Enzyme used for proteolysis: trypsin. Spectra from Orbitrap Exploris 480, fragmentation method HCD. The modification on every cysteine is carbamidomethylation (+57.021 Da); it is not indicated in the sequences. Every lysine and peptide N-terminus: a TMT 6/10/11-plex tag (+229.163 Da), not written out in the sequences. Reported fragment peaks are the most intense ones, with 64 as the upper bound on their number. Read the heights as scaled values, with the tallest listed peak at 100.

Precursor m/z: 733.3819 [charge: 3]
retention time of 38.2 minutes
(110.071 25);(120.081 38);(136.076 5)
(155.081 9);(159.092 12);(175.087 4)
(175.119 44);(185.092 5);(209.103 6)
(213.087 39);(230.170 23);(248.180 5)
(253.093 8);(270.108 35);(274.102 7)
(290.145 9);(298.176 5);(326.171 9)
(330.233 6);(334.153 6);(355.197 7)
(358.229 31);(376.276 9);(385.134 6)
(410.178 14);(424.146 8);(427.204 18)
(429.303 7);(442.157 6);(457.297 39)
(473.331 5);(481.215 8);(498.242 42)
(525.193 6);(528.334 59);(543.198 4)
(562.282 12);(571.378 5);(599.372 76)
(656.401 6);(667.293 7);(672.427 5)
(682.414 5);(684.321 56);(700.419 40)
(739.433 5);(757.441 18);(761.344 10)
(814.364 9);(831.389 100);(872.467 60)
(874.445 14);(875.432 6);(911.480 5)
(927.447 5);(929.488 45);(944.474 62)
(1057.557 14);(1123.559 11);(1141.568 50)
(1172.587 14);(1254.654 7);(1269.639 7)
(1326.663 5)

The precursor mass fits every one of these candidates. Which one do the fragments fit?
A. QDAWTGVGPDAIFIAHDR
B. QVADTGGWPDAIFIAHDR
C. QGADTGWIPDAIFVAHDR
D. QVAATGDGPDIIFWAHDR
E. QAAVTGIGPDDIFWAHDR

D = QVAATGDGPDIIFWAHDR.

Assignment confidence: probable, 90%
Annotation: y6 (831.389), b4 (599.372), y7 (944.474), b7 (872.467), b3 (528.334), y5 (684.321), b10 (1141.568), b8 (929.488), y1 (175.119), y4 (498.242), b5 (700.419), b2 (457.297), internal PD (213.087), imm. F (120.081), internal DGP (270.108), b1 (358.229), imm. H (110.071), cleaved tag (230.170), b6 (757.441), y3 (427.204), y3-NH3 (410.178), y8 (1057.557), y9 (1172.587), imm. W (159.092), b10-H2O (1123.559), y2 (290.145), internal PDI (326.171), y6-NH3 (814.364), internal GP (155.081), y4-NH3 (481.215), internal HD (253.093), b11 (1254.654), y5-NH3 (667.293), internal TGD (274.102), y10 (1269.639), a2 (429.303), internal AH (209.103), a1 (330.233), y5-NH3²⁺ (334.153), internal DGPD (385.134), y7-NH3 (927.447), a4 (571.378), b5-H2O (682.414), b6-H2O (739.433), b8-H2O (911.480), a5 (672.427), internal PD-CO (185.092), y11 (1326.663)